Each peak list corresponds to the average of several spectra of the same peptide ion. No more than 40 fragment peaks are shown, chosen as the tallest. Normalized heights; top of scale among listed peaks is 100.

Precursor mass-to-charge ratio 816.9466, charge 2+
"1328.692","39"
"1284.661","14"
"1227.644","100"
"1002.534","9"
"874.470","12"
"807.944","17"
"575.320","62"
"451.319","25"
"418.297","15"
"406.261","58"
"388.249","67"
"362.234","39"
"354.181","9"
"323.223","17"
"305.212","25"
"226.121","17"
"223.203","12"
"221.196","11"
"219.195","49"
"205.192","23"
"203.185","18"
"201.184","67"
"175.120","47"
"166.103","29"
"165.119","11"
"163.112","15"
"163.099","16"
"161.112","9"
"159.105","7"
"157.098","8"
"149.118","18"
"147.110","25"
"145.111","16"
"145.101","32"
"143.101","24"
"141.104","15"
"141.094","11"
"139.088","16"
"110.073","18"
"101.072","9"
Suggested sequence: [iTRAQ8plex]-TPQQALDTAVER (0.90)
Theoretical neutral mass: 1631.8786 Da | Matched intensity: 34% | Protein's organism: Escherichia coli
What each peak is:
* 101.072 = Imm-Q
* 175.120 = y1
* 305.212 = whole tag
* 354.181 = PQQ internal
* 406.261 = b1
* 575.320 = y5
* 807.944 = parent-H2O^2
* 874.470 = y8
* 1002.534 = y9
* 1227.644 = y11

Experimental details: The specimen is from Escherichia coli. Dissociation method: HCD.